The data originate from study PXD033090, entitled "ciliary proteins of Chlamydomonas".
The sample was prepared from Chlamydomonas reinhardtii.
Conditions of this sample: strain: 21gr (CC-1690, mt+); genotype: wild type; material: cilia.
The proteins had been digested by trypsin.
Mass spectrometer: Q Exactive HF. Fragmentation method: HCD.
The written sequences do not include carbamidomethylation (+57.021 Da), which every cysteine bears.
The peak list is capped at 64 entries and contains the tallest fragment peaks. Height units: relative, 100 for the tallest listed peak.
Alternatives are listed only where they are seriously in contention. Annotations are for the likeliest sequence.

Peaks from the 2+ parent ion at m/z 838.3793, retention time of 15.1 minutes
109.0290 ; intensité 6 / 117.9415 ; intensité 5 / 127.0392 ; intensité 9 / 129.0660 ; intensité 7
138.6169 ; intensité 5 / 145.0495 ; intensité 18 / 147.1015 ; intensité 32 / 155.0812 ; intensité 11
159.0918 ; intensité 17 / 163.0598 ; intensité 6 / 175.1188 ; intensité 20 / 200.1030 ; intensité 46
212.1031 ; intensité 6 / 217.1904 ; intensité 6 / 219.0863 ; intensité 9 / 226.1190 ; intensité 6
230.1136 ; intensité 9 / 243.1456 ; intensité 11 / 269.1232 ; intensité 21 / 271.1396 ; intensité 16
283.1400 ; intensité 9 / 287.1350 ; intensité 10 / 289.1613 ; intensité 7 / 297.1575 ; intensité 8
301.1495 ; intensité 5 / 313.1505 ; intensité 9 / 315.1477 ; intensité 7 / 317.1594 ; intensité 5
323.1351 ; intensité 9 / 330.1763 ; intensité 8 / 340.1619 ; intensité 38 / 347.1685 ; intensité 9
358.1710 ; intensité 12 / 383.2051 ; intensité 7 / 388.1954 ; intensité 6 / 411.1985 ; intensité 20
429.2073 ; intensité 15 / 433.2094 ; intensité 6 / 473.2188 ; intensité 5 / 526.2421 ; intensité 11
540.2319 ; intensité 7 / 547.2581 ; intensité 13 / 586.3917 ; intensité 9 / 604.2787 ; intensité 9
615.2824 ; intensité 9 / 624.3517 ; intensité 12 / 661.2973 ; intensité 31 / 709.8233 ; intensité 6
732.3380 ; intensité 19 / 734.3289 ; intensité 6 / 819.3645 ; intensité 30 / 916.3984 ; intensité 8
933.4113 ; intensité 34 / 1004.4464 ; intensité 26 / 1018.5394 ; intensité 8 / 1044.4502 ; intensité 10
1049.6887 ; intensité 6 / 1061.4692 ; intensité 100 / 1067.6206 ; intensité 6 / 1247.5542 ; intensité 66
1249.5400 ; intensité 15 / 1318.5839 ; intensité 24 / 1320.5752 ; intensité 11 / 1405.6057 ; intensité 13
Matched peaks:
175.1188	y1
289.1613	y3
433.2094	y5
547.2581	y7
604.2787	y8
661.2973	y9
732.3380	y10
819.3645	y11
933.4113	y12
1004.4464	y13
1061.4692	y14
1247.5542	y15
1318.5839	y16
1405.6057	y17
129.0660	b2
200.1030	b3
271.1396	b4
358.1710	b5
429.2073	b6
615.2824	b7
1044.4502	y14-NH3
340.1619	b5-H2O
411.1985	b6-H2O
243.1456	a4
330.1763	a5
212.1031	int AAS-H2O
230.1136	int AAS
301.1495	int AAAS
159.0918	W immonium
Match: GAAASAWGANSAGGGGGSGGR (0.99)
Mods: none
Formula: C66H102N26O26
Calculated mass: 1674.7459 Da
Precursor error: -1.1 ppm
Intensity explained: 66%
Bond coverage: 16 of 20
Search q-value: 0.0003
Protein: SRCR domain-containing protein (CHLRE_05g240700v5, A0A2K3DT68)
Position in protein: 1522-1542
Taxon: Chlamydomonas reinhardtii